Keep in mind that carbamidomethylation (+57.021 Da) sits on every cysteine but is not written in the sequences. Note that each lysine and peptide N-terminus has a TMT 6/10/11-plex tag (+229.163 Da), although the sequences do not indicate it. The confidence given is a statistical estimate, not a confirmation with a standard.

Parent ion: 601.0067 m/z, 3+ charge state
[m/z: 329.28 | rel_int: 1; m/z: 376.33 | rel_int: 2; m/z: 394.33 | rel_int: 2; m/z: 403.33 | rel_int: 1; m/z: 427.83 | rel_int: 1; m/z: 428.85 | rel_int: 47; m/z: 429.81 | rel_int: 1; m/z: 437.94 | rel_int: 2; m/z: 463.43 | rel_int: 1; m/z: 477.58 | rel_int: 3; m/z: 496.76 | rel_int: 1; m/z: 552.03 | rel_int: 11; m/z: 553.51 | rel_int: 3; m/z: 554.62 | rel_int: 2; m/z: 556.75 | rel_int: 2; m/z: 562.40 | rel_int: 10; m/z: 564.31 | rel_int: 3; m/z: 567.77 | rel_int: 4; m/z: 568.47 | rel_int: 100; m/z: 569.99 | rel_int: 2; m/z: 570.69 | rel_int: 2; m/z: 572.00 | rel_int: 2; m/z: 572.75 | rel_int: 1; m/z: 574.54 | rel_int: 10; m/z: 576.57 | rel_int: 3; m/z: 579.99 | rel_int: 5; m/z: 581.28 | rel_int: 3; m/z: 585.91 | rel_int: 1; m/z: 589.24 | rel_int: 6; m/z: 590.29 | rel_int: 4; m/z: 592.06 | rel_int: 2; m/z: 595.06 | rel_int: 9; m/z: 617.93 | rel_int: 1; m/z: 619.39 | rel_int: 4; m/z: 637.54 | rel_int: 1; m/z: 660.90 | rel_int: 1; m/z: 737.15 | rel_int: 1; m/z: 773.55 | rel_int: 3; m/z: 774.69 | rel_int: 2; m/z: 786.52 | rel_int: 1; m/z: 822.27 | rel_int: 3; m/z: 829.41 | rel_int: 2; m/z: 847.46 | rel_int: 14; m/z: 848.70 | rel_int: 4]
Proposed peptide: VTKS[+79.9663]PGETSK, 99%
Formula: C67[13C]12H137N15[15N]3O26P
Explained intensity: 63%
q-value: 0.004
Measured neutral mass: 1799.998 Da
Order taken from the database: V1-S4, P5-E7, T8-K10
Fragment annotation: b4-H3PO4²⁺ (428.85) | y3 (564.31) | p-H3PO4³⁺ (568.47) | p-H2O³⁺ (595.06) | b7²⁺ (619.39) | y6 (847.46)

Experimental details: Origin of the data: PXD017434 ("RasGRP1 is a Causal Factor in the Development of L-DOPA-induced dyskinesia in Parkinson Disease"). The sample is from Mus musculus. The sample: material: striatum; treatment: L-DOPA; extract: phosphopeptide enrichment (Fe-NTA). Peptides were generated by digestion with trypsin. Acquisition details: instrument Orbitrap Fusion, fragmentation CID. Fragment masses are of low resolution, good to about 0.5 m/z.